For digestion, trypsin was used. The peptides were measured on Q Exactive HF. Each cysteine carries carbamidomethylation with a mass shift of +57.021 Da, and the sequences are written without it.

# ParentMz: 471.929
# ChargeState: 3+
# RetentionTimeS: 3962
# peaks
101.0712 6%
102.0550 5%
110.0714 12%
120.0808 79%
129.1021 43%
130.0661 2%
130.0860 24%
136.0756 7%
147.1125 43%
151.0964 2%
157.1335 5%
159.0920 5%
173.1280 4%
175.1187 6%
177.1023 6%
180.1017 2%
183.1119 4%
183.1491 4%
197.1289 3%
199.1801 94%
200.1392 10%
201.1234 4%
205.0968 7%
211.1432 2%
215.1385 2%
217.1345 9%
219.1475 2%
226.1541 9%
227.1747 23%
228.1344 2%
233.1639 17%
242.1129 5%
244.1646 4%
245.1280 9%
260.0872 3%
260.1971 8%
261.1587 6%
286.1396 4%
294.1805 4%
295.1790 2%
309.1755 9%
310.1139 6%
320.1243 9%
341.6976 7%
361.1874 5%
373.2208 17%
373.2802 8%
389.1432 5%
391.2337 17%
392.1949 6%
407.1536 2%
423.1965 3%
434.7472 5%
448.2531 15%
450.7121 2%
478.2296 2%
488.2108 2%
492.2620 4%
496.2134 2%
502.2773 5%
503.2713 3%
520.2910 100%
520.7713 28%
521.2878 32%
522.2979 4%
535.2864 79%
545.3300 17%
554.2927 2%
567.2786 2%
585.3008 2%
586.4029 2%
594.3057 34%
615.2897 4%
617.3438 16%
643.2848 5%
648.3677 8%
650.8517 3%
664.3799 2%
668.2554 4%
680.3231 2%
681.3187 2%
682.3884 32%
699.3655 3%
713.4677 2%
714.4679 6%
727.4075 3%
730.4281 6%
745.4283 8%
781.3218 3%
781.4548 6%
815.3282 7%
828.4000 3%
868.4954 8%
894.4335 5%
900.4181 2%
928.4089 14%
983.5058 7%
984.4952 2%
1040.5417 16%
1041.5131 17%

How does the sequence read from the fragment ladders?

The precursor at m/z 471.929 with charge 3+ has a neutral mass of 1412.765 Da.

From a start of water plus a proton (19.018), the y ions read from the C-terminal end:
y1 147.1125: +128.0947 = K
y2 260.1971: +113.0846 = L/I
y3 373.2802: +113.0831 = L/I
y5 545.3300: +172.0498 = a gap consistent with D + G
y6 682.3884: +137.0584 = H
y7 781.4548: +99.0664 = V
y8 868.4954: +87.0406 = S
y9 983.5058: +115.0104 = D
y10 1040.5417: +57.0359 = G
Difference between MH+ and the last y ion: 373.23 = an unread stretch

Reading, N- to C-terminus: (373.23 Da)GDSVH(172.0498 Da)LLK (unresolved stretches are given as masses). L is written for L/I.

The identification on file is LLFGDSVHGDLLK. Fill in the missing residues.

The gap of 373.23 is LLF, calculated 373.237.
The gap of 172.0498 is GD, calculated 172.048.
Peptide mass: 1412.766 Da (calculated).

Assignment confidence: 0.99
Interpreted peaks:
m/z 147.1125: y1
m/z 260.1971: y2
m/z 373.2802: y3
m/z 545.3300: y5
m/z 682.3884: y6
m/z 341.6976: y6++
m/z 781.4548: y7
m/z 391.2337: y7++
m/z 868.4954: y8
m/z 434.7472: y8++
m/z 983.5058: y9
m/z 492.2620: y9++
m/z 1040.5417: y10
m/z 520.7713: y10++
m/z 594.3057: y11++
m/z 650.8517: y12++
m/z 227.1747: b2
m/z 129.1021: y1-H2O
m/z 130.0860: y1-NH3
m/z 664.3799: y6-H2O
m/z 585.3008: y11-H2O++
m/z 199.1801: a2
m/z 177.1023: internal FG-CO
m/z 205.0968: internal FG
m/z 233.1639: internal LF-CO
m/z 260.0872: internal GDS
m/z 261.1587: internal LF
m/z 286.1396: internal GDL
m/z 310.1139: internal HGD
m/z 320.1243: internal FGD
m/z 407.1536: internal FGDS
m/z 423.1965: internal HGDL
m/z 110.0714: immonium H
m/z 120.0808: immonium F